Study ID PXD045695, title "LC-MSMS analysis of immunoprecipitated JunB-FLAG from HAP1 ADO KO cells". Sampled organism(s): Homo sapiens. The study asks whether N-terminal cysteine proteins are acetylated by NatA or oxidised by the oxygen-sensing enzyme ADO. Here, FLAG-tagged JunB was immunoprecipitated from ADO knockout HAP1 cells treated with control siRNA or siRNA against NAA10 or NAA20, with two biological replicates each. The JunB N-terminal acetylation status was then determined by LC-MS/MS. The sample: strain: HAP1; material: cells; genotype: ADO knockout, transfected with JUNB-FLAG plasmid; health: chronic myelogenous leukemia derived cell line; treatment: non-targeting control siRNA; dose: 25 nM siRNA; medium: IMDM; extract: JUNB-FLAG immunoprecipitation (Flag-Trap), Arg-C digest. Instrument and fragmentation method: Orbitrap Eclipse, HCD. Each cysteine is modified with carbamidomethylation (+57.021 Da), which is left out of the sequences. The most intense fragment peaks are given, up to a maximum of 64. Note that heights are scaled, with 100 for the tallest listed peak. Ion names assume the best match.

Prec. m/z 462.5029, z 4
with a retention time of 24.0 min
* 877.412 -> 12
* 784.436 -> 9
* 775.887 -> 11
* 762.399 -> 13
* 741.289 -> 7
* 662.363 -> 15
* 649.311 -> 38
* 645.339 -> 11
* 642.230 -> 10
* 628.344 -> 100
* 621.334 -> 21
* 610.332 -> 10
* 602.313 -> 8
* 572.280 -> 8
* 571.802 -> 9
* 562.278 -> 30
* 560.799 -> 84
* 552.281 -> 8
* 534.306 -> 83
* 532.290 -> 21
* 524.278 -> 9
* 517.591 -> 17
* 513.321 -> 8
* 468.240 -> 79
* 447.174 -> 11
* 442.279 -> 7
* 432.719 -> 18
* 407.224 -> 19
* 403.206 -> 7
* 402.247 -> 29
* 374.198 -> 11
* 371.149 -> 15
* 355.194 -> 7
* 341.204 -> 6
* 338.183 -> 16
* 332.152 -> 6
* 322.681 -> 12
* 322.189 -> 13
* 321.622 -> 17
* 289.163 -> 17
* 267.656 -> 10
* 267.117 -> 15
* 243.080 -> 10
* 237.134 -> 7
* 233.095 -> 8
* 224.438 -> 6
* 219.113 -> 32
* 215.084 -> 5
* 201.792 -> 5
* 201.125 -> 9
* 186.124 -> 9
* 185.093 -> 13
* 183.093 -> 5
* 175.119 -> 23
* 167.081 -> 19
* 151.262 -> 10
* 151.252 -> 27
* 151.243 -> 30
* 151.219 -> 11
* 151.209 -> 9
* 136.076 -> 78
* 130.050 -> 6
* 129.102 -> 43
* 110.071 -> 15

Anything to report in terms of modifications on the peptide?
No.

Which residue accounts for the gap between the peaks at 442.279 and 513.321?
The two peaks differ by 71.042; this matches alanine (A), residue mass 71.037.

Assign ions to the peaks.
{"y1 +R": 175.119, "y2 +F": 322.189, "y7²⁺": 432.719, "y8²⁺ +A": 468.240, "y9²⁺ +K": 532.290, "y9³⁺": 355.194, "y10²⁺ +G": 560.799, "y10³⁺": 374.198, "y11²⁺ +V": 610.332, "y11³⁺": 407.224, "b3²⁺ +TRL": 186.124, "b4 +A": 442.279, "b5 +A": 513.321, "b6 +D": 628.344, "b8 +VG": 784.436, "y10-NH3²⁺": 552.281}

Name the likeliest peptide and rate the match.
  TRLAADVGKAGAEREFR (prob. 99%)

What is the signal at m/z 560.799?
What appears at m/z 560.799 is y10²⁺, namely the last 10 residues (GKAGAEREFR), charge 2+.